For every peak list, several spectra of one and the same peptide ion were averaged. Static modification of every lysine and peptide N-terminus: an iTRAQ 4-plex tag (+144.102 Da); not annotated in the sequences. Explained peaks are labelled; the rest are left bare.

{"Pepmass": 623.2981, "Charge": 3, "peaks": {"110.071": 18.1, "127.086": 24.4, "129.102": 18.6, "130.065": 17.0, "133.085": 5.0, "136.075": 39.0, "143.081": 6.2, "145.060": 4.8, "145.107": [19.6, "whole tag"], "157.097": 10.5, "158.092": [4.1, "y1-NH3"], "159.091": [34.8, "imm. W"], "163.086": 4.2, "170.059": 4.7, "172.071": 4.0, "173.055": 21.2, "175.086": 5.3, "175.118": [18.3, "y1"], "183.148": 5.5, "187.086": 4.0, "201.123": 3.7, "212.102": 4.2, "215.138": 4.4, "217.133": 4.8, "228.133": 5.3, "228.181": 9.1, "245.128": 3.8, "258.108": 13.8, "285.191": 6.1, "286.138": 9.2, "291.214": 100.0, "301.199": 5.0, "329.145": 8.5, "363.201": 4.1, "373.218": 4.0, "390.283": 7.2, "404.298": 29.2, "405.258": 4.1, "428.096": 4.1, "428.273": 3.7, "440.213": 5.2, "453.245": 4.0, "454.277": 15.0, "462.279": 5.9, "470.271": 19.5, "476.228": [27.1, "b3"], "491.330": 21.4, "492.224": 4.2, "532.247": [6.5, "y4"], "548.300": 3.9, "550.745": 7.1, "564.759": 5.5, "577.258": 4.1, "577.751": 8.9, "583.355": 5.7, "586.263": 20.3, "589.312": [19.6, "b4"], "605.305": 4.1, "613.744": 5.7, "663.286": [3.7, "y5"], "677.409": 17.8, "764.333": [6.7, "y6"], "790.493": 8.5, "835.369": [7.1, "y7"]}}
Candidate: AMEIIW(ox)EATMNNER
Confidence: likely
Not ruled out: AM(ox)EIIWEATMNNER (long shot)
These differ only in where the modification sits.

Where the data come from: organism=Plasmodium falciparum. Fragmentation was done with HCD.